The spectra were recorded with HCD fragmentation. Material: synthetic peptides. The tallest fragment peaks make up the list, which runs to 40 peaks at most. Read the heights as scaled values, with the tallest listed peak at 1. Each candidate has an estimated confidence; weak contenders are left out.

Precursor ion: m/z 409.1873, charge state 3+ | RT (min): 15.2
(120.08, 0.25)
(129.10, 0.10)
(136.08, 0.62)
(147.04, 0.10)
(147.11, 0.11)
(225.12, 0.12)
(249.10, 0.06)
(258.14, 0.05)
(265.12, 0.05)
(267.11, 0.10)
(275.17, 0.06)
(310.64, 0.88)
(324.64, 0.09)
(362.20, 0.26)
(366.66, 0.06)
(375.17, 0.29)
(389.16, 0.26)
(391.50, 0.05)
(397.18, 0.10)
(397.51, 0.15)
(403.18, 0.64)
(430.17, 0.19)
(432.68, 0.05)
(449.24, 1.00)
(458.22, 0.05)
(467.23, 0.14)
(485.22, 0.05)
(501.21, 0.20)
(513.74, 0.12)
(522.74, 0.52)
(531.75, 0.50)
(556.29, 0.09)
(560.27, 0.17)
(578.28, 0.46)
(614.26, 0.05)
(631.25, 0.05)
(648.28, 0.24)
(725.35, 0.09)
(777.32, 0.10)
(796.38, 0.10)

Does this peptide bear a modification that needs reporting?
No, there is none to report.

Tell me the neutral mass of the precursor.
(m/z − 1.00728) × 3 = 1224.540 Da.

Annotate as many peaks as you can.
147.11 y1+ +K, 275.17 y2+ +Q, 362.20 y3+ +S, 449.24 y4+ +S, 225.12 y4++, 578.28 y5+ +E, 725.35 y6+ +F, 796.38 y7+ +A, 467.23 y8++ +H, 531.75 y9++ +E, 430.17 b3+ +YEH, 501.21 b4+ +A, 648.28 b5+ +F, 324.64 b5++, 777.32 b6+ +E, 389.16 b6++, 432.68 b7++ +S, 129.10 y1-H2O+, 258.14 y2-NH3+, 560.27 y5-H2O+, 458.22 y8-H2O++, 522.74 y9-H2O++, 265.12 a2+, 403.18 parent-H2O+++, 249.10 EH-H2O internal, 267.11 EH internal, 485.22 EHAF internal, 120.08 imm. F, 136.08 imm. Y

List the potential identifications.
1. YEHAFESSQK - very strong, 99%

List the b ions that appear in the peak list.
b3, b4, b5, b6 and b7.

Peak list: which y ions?
y1, y2, y3, y4, y5, y6, y7, y8 and y9.

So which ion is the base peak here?
The ion at m/z 449.24 is y4+, corresponding to the last 4 residues (SSQK), charge 1+.